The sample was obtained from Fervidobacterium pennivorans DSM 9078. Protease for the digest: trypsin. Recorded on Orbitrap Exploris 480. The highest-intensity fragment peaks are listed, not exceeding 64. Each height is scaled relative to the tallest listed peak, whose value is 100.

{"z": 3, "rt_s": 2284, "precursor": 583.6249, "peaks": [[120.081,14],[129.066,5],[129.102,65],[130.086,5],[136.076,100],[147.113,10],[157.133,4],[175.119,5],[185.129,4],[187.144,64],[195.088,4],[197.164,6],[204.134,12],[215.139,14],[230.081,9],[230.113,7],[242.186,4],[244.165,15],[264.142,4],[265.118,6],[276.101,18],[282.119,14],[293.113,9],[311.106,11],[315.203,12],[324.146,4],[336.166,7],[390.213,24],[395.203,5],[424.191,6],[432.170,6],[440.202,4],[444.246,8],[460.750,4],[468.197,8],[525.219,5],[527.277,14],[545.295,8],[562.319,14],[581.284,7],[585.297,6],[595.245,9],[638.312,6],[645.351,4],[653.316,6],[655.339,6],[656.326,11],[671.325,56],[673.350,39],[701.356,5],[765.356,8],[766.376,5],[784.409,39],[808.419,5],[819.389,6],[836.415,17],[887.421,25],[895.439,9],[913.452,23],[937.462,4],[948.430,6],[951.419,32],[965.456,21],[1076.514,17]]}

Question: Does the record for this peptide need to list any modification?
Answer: No, there is none to report.

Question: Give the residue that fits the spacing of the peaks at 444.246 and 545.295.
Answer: The step is 101.049; threonine (T) has residue mass 101.048 and matches it.

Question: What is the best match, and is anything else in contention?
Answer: KISDTQYEISGHWGK, probability 0.99

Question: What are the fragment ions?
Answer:
m/z 147.11: y1 +K
m/z 204.13: y2 +G
m/z 390.21: y3 +W
m/z 527.28: y4 +H
m/z 264.14: y4^2
m/z 671.33: y6 +SG
m/z 336.17: y6^2
m/z 784.41: y7 +I
m/z 913.45: y8 +E
m/z 1076.51: y9 +Y
m/z 653.32: y11^2 +TQ
m/z 242.19: b2 +KI
m/z 444.25: b4 +SD
m/z 545.30: b5 +T
m/z 673.35: b6 +Q
m/z 836.42: b7 +Y
m/z 965.46: b8 +E
m/z 129.10: y1-18
m/z 130.09: y1-17
m/z 895.44: y8-18
m/z 655.34: b6-18
m/z 656.33: b6-17
m/z 819.39: b7-17
m/z 948.43: b8-17
m/z 808.42: a7
m/z 937.46: a8
m/z 195.09: internal GH
m/z 230.11: internal TQ
m/z 265.12: internal YE-28
m/z 282.12: internal SGH
m/z 293.11: internal YE
m/z 324.15: internal HW
m/z 395.20: internal ISGH
m/z 432.17: internal SDTQ
m/z 468.20: internal SGHW
m/z 136.08: Imm-Y

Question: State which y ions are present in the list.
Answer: y1, y2, y3, y4, y6, y7, y8, y9 and y11.

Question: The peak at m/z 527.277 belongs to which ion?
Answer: m/z 527.277 is due to y4, that is, the last 4 residues (HWGK), charge 1+.

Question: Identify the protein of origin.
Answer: PDZ domain-containing protein (Ferpe_0387, H9UAI4), residues 215 to 229.

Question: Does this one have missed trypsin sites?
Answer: 1 skipped, after K1.